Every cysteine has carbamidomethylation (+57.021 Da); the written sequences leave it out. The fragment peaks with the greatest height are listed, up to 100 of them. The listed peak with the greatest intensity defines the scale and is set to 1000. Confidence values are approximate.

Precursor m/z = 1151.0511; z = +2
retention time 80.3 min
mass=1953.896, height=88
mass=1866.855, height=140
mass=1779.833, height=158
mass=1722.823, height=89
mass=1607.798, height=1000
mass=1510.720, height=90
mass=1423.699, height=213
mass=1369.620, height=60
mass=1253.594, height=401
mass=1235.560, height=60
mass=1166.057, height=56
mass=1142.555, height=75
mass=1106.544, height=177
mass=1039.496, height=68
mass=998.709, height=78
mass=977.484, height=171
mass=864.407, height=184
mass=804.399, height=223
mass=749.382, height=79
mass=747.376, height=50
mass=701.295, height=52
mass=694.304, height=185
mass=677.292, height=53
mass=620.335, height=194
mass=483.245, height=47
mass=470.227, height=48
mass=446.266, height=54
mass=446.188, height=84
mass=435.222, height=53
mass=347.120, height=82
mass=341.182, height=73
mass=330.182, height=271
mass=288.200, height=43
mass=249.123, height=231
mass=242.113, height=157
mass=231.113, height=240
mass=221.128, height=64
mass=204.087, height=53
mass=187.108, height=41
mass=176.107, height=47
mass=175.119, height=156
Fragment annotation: 175.12 = y1 | 187.11 = int. VS | 221.13 = a2 | 231.11 = b2-H2O | 242.11 = int. PSG | 249.12 = b2 | 288.20 = y2 | 330.18 = b3-H2O | 347.12 = int. SSGD | 435.22 = b4 | 446.27 = y4 | 620.34 = y6 | 694.30 = b7 | 749.38 = y7 | 804.40 = y15 2+ | 864.41 = y8 | 977.48 = y9 | 1106.54 = y10 | 1142.56 = precursor-NH3 2+ | 1253.59 = y11 | 1423.70 = y13 | 1510.72 = y14 | 1607.80 = y15 | 1722.82 = y16 | 1779.83 = y17 | 1866.86 = y18 | 1953.90 = y19
Sequence: FTVSSGDPSGLFELDESSGTLR
Reliability: 99%
Mods: none
Monoisotopic mass: 2300.0808 Da
Error: +3.0 ppm
Matched intensity: 85%
Bonds covered: 17 of 21
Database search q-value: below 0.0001
Source protein: Protocadherin-16 (DCHS1, Q96JQ0)
Species: Homo sapiens
Order not shown by the fragments: F1-T2, G10-L11, G19-T20

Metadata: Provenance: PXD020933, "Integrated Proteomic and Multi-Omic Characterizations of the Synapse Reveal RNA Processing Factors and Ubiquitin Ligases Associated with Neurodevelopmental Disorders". Species in the dataset: Homo sapiens and Mus musculus. Conditions of this sample: strain: hiPSC-derived induced neurons; material: induced neurons; time: 3 weeks; extract: postsynaptic density fraction. Protease used: trypsin. Spectra from Q Exactive, fragmentation method HCD.